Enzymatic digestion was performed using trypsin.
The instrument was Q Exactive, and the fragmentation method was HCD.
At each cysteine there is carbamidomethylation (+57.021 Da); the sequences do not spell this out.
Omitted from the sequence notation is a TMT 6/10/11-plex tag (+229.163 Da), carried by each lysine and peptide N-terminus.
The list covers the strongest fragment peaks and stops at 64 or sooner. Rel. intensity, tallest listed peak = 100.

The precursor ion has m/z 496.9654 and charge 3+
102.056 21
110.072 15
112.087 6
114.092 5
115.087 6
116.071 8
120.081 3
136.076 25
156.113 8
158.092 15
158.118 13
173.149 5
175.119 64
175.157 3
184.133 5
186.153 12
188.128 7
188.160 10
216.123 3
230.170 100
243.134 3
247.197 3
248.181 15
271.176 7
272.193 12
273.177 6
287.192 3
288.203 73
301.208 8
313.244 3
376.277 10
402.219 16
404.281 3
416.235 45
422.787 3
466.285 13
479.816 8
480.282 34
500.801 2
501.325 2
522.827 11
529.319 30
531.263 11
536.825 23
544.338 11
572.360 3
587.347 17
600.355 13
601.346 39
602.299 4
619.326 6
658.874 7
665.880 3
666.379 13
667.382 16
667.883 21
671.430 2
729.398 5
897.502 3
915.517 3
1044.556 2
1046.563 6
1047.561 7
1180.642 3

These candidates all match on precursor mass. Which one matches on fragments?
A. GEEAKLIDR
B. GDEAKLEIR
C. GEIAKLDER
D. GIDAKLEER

B
Series b and y, matched ions: 3 for A, 11 for B, 5 for C and 2 for D.

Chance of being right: 99%
Identified fragments: 175.12: y1+, 288.20: y2+, 479.82: y6++, 544.34: y7++, 287.19: b1+, 402.22: b2+, 531.26: b3+, 602.30: b4+, 480.28: b5++, 536.83: b6++, 601.35: b7++, 158.09: y1-NH3+, 271.18: y2-NH3+, 671.43: int(EAKL), 102.06: E immonium, 112.09: R-NH3 immonium, 230.17: cleaved tag